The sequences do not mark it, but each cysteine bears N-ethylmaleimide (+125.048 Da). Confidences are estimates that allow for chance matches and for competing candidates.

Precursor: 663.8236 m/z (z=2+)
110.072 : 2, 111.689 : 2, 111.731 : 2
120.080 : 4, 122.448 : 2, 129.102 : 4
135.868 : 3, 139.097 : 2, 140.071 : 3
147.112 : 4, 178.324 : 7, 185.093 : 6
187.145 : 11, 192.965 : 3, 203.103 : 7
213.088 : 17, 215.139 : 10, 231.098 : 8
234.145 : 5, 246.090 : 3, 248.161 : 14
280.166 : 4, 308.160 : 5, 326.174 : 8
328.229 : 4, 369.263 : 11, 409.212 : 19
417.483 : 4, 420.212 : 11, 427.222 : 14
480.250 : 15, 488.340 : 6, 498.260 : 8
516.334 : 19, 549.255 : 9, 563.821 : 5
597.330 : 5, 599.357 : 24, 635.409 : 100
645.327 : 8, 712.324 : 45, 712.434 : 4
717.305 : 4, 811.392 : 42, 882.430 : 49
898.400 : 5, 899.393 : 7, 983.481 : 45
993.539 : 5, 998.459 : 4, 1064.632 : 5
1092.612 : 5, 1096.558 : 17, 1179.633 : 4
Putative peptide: ETLTAVYEGDTK, probability 99%
Formula: C57H91N13O23
Explained intensity: 52%
Bond coverage: 9 of 11
Order not shown by the fragments: E1-T2, G9-D10
Annotation: y1-H2O (129.102); y1 (147.112); internal TL-CO (187.145); a2 (203.103); b2-H2O (213.088); internal TL (215.139); b2 (231.098); y2 (248.161); b3-H2O (326.174); y4 (420.212); b4-H2O (427.222); b5-H2O (498.260); y5 (549.255); b6-H2O (597.330); y6 (712.324); y7 (811.392); y8 (882.430); y9 (983.481); y10 (1096.558)

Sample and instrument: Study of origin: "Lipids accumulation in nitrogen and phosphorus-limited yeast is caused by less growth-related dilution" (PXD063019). The study's record names Yarrowia lipolytica and Rhodotorula toruloides. The sample: strain: IFO0880; material: cells; method: label-free data-dependent acquisition, Orbitrap Fusion Lumos. The protease used was trypsin. Fragmented by HCD.